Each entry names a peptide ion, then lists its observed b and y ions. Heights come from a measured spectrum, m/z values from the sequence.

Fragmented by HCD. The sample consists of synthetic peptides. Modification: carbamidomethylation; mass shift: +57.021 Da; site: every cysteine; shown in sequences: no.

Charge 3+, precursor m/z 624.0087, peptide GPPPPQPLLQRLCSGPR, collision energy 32
155.0815 Th, 64 b_2
175.1190 Th, 10 y_1
252.1343 Th, 13 b_3
272.1717 Th, 2 y_2
329.1932 Th, 2 y_3
345.1736 Th, 1 y_6 2+
349.1870 Th, 3 b_4
416.2252 Th, 2 y_4
600.3375 Th, 1 y_10 2+
712.8932 Th, 2 y_12 2+
761.4196 Th, 18 y_13 2+
809.9459 Th, 56 y_14 2+
848.4536 Th, 1 b_16 2+
858.4724 Th, 100 y_15 2+

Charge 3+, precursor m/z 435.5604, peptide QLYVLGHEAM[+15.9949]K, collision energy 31
147.1128 Th, 27 y_1
242.1499 Th, 8 b_2
294.1482 Th, 7 y_2
316.1471 Th, 40 y_5 2+
344.6578 Th, 50 y_6 2+
365.1853 Th, 14 y_3
401.1998 Th, 100 y_7 2+
405.2133 Th, 3 b_3
450.7340 Th, 40 y_8 2+
494.2279 Th, 22 y_4
506.2665 Th, 1 b_9 2+
532.2657 Th, 32 y_9 2+
579.7842 Th, 6 b_10 2+
588.8077 Th, 1 y_10 2+
617.3657 Th, 2 b_5
631.2868 Th, 11 y_5
674.3872 Th, 1 b_6
688.3083 Th, 44 y_6
801.3923 Th, 32 y_7
811.4461 Th, 1 b_7
900.4608 Th, 4 y_8
1063.5240 Th, 1 y_9

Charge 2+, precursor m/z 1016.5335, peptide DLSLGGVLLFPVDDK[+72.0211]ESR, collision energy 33
175.1190 Th, 10 y_1
229.1183 Th, 11 b_2
262.1510 Th, 9 y_2
316.1503 Th, 11 b_3
391.1936 Th, 2 y_3
486.2558 Th, 2 b_5
543.2773 Th, 7 b_6
591.3097 Th, 20 y_4
642.3457 Th, 6 b_7
706.3366 Th, 22 y_5
755.4298 Th, 5 b_8
821.3635 Th, 6 y_6
920.4319 Th, 2 y_7
1017.4847 Th, 100 y_8
1164.5531 Th, 71 y_9
1277.6372 Th, 42 y_10
1390.7213 Th, 43 y_11
1489.7897 Th, 5 y_12
1546.8112 Th, 8 y_13
1603.8326 Th, 15 y_14

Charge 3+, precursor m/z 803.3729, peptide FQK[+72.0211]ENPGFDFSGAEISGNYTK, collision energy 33
147.1128 Th, 30 y_1
248.1605 Th, 31 y_2
276.1343 Th, 21 b_2
408.6980 Th, 8 b_6 2+
411.2238 Th, 18 y_3
437.2087 Th, 15 b_7 2+
476.2504 Th, 47 b_3
525.2667 Th, 8 y_4
568.2563 Th, 4 b_9 2+
582.2882 Th, 44 y_5
605.2930 Th, 27 b_4
669.3203 Th, 100 y_6
719.3359 Th, 70 b_5
782.4043 Th, 63 y_7
873.4101 Th, 31 b_7
911.4469 Th, 51 y_8
982.4840 Th, 22 y_9
1020.4785 Th, 19 b_8
1039.5055 Th, 76 y_10
1126.5375 Th, 65 y_11
1135.5055 Th, 30 b_9
1273.6060 Th, 15 y_12
1388.6328 Th, 7 y_13

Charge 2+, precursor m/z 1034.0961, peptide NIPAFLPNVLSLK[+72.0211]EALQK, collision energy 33
147.1128 Th, 6 y_1
228.1343 Th, 22 b_2
275.1714 Th, 10 y_2
325.1870 Th, 7 b_3
459.2926 Th, 9 y_4
543.2925 Th, 16 b_5
588.3351 Th, 13 y_5
656.3766 Th, 11 b_6
706.4114 Th, 11 y_12 2+
788.4512 Th, 12 y_6
901.5353 Th, 9 y_7
988.5673 Th, 20 y_8
1101.6514 Th, 18 y_9
1411.8156 Th, 100 y_12
1524.8995 Th, 9 y_13

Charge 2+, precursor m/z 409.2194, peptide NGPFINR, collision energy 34
172.0717 Th, 3 b_2
175.1190 Th, 100 y_1
269.1244 Th, 3 b_3
289.1619 Th, 8 y_2
323.6872 Th, 5 y_5 2+
402.2459 Th, 19 y_3
549.3143 Th, 29 y_4
646.3671 Th, 7 y_5
703.3886 Th, 5 y_6

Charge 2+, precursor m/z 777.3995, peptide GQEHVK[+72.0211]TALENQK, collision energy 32
147.1128 Th, 57 y_1
186.0873 Th, 52 b_2
275.1714 Th, 33 y_2
389.2143 Th, 47 y_3
452.1888 Th, 45 b_4
518.7747 Th, 14 b_9 2+
551.2573 Th, 63 b_5
551.8088 Th, 8 y_9 2+
620.3383 Th, 38 y_10 2+
631.3409 Th, 7 y_5
640.3175 Th, 22 b_11 2+
684.8595 Th, 45 y_11 2+
702.3781 Th, 34 y_6
751.3734 Th, 59 b_6
803.4258 Th, 52 y_7
852.4210 Th, 20 b_7
923.4581 Th, 44 b_8
1003.5419 Th, 100 y_8
1036.5422 Th, 28 b_9
1102.6102 Th, 65 y_9
1165.5848 Th, 23 b_10
1239.6692 Th, 18 y_10
1279.6277 Th, 10 b_11
1407.6863 Th, 4 b_12

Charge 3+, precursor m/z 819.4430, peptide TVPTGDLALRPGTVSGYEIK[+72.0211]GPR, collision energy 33
175.1190 Th, 14 y_1
201.1234 Th, 6 b_2
265.1583 Th, 4 y_4 2+
298.1761 Th, 9 b_3
399.2238 Th, 5 b_4
456.2453 Th, 4 b_5
529.3093 Th, 100 y_4
640.3539 Th, 7 b_13 2+
684.3563 Th, 12 b_7
755.3934 Th, 16 b_8
868.4775 Th, 4 b_9
1685.8857 Th, 4 b_17

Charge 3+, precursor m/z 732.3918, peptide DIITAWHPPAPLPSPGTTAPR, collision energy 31
175.1190 Th, 67 y_1
229.1183 Th, 100 b_2
342.2024 Th, 16 b_3
343.2088 Th, 7 y_3
350.1928 Th, 59 y_7 2+
393.7089 Th, 4 y_8 2+
419.2163 Th, 11 b_7 2+
442.2352 Th, 49 y_9 2+
443.2500 Th, 10 b_4
444.2565 Th, 12 y_4
498.7773 Th, 1 y_10 2+
514.2871 Th, 6 b_5
545.3042 Th, 18 y_5
551.7877 Th, 5 b_10 2+
600.3140 Th, 26 b_11 2+
631.3486 Th, 6 y_13 2+
679.8750 Th, 82 y_14 2+
699.3784 Th, 73 y_7
700.3665 Th, 59 b_6
748.4044 Th, 11 y_15 2+
748.8984 Th, 5 b_14 2+
786.4105 Th, 22 y_8
797.4248 Th, 7 b_15 2+
837.4254 Th, 19 b_7
876.4594 Th, 2 b_17 2+
876.9626 Th, 11 y_17 2+
883.4632 Th, 100 y_9
927.4865 Th, 43 y_18 2+
934.4781 Th, 12 b_8
962.5018 Th, 6 b_19 2+
984.0285 Th, 29 y_19 2+
996.5472 Th, 5 y_10
1093.6000 Th, 13 y_11
1102.5680 Th, 28 b_10
1164.6372 Th, 2 y_12
1261.6899 Th, 16 y_13
1312.7048 Th, 7 b_12
1358.7427 Th, 40 y_14
1495.8016 Th, 2 y_15
1496.7897 Th, 1 b_14

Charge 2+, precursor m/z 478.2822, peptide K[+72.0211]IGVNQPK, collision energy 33
147.1128 Th, 2 y_1
244.1656 Th, 27 y_2
292.6738 Th, 1 b_5 2+
314.2074 Th, 6 b_2
371.2289 Th, 4 b_3
372.2242 Th, 3 y_3
378.2242 Th, 1 y_7 2+
405.2294 Th, 1 b_7 2+
470.2973 Th, 1 b_4
486.2671 Th, 9 y_4
584.3402 Th, 1 b_5
585.3355 Th, 4 y_5
642.3569 Th, 100 y_6
712.3988 Th, 1 b_6
755.4410 Th, 21 y_7

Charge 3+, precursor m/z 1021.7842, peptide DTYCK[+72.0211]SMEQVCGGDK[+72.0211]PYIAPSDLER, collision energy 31
175.1190 Th, 31 y_1
304.1616 Th, 4 y_2
358.6823 Th, 16 y_6 2+
380.1452 Th, 11 b_3
417.2456 Th, 15 y_3
580.8010 Th, 14 y_10 2+
619.3046 Th, 1 y_5
716.3574 Th, 66 y_6
787.3945 Th, 100 y_7
900.4785 Th, 40 y_8
924.9435 Th, 10 y_16 2+
958.3645 Th, 3 b_7
1063.5419 Th, 33 y_9
1082.4370 Th, 4 b_17 2+
1160.5946 Th, 80 y_10
1174.4976 Th, 3 b_19 2+
1475.7377 Th, 4 y_12
1531.5862 Th, 1 b_12
1589.7805 Th, 3 y_14

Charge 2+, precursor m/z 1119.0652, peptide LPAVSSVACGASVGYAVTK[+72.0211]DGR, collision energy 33
175.1190 Th, 30 y_1
211.1441 Th, 46 b_2
232.1404 Th, 100 y_2
282.1812 Th, 80 b_3
347.1674 Th, 16 y_3
381.2496 Th, 25 b_4
648.3311 Th, 33 y_5
648.3331 Th, 33 y_12 2+
747.3995 Th, 16 y_6
818.4366 Th, 19 y_7
1038.5215 Th, 68 y_9
1137.5898 Th, 25 y_10
1224.6219 Th, 46 y_11
1295.6591 Th, 28 y_12
1352.6804 Th, 65 y_13

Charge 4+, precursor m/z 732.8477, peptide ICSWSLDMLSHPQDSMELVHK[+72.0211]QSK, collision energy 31
147.1128 Th, 30 y_1
234.1448 Th, 7 y_2
350.1928 Th, 7 y_5 2+
361.1540 Th, 7 b_3
362.2034 Th, 33 y_3
399.7271 Th, 7 y_6 2+
456.2691 Th, 24 y_7 2+
520.7904 Th, 1 y_8 2+
533.5996 Th, 1 y_13 3+
562.3195 Th, 16 y_4
586.3106 Th, 100 y_9 2+
608.2966 Th, 12 y_15 3+
629.8267 Th, 6 y_10 2+
687.3401 Th, 8 y_11 2+
689.6714 Th, 2 y_17 3+
699.3784 Th, 37 y_5
728.0137 Th, 10 y_18 3+
747.3494 Th, 13 b_6
751.3694 Th, 15 y_12 2+
765.7084 Th, 1 y_19 3+
794.7191 Th, 32 y_20 3+
798.4468 Th, 20 y_6
799.8958 Th, 32 y_13 2+
856.7455 Th, 12 y_21 3+
868.4252 Th, 17 y_14 2+
885.7562 Th, 17 y_22 3+
911.5309 Th, 3 y_7
911.9412 Th, 25 y_15 2+
968.4833 Th, 15 y_16 2+
1034.0035 Th, 3 y_17 2+
1040.5735 Th, 2 y_8
1065.9683 Th, 3 b_18 2+
1091.5170 Th, 37 y_18 2+
1148.0591 Th, 18 y_19 2+
1171.6140 Th, 33 y_9
1191.5751 Th, 41 y_20 2+
1193.5330 Th, 1 b_10
1258.6460 Th, 4 y_10
1284.0900 Th, 3 b_21 2+
1284.6147 Th, 3 y_21 2+
1328.1307 Th, 3 y_22 2+
1373.6730 Th, 2 y_11
1598.7843 Th, 15 y_13
1735.8431 Th, 1 y_14
1822.8752 Th, 2 y_15

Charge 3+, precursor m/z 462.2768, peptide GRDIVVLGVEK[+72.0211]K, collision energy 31
147.1128 Th, 15 y_1
214.1299 Th, 1 b_2
271.1583 Th, 2 b_5 2+
288.1736 Th, 1 y_4 2+
316.6843 Th, 1 y_5 2+
320.6925 Th, 3 b_6 2+
329.1568 Th, 15 b_3
347.2289 Th, 38 y_2
373.2263 Th, 8 y_6 2+
405.7452 Th, 2 b_8 2+
442.2408 Th, 29 b_4
476.2715 Th, 26 y_3
541.3093 Th, 86 b_5
575.3399 Th, 21 y_4
632.3614 Th, 100 y_5
640.3777 Th, 82 b_6
745.4454 Th, 36 y_6
753.4617 Th, 8 b_7
810.4832 Th, 7 b_8
844.5139 Th, 7 y_7